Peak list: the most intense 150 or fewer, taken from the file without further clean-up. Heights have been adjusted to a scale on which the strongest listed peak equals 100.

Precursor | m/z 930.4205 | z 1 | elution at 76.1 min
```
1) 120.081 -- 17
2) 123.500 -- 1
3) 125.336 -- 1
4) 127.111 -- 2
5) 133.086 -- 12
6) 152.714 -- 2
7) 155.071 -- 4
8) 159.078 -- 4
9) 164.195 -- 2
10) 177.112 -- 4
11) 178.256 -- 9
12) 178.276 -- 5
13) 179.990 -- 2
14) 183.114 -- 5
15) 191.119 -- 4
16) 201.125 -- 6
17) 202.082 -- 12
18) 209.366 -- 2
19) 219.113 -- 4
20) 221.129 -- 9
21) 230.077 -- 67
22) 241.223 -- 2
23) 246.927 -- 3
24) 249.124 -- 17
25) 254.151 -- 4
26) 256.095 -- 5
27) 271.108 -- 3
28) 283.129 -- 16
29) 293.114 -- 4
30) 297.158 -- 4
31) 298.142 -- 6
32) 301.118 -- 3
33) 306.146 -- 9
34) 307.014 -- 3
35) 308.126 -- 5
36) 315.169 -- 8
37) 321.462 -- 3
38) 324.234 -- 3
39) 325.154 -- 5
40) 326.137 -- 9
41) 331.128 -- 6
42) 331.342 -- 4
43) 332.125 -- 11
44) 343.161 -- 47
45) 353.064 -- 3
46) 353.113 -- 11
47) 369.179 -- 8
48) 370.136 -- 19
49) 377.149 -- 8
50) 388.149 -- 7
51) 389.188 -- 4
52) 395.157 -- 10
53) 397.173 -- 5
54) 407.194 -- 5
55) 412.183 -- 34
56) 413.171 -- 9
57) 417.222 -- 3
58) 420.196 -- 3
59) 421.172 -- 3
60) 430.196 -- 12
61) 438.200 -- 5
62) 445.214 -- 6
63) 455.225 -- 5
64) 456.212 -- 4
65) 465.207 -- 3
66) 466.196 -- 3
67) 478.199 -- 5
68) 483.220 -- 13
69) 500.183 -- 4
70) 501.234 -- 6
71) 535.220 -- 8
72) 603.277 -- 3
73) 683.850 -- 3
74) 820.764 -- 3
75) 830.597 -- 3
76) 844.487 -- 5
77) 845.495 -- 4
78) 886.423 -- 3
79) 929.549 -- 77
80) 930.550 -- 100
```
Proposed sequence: NDISAFTY (0.90)
Molecular formula: C42H59N9O15 | Monoisotopic mass: 929.4131 Da | Error: +0.2 ppm | Share of listed intensity explained: 40% | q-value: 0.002 | From protein: Solute carrier family 12 member 7 (SLC12A7, Q9Y666) | Residues: 916-923
Annotation: 120.08 is F immonium, 159.08 is int(SA), 183.11 is int(IS-H2O), 191.12 is int(AF-CO), 201.13 is int(IS), 202.08 is a2, 219.11 is int(AF), 221.13 is int(FT-CO), 230.08 is b2, 249.12 is int(FT), 283.13 is y2, 306.15 is int(SAF), 315.17 is a3, 343.16 is b3, 407.19 is int(SAFT), 412.18 is b4-H2O, 413.17 is b4-NH3, 430.20 is b4, 483.22 is b5-H2O, 501.23 is b5

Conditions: Sample species: Homo sapiens. Experimental condition: clinical group: acute myeloid leukemia; extract: HLA-bound peptides (immunoprecipitation). The samples were not digested with a protease. Fragmentation = HCD.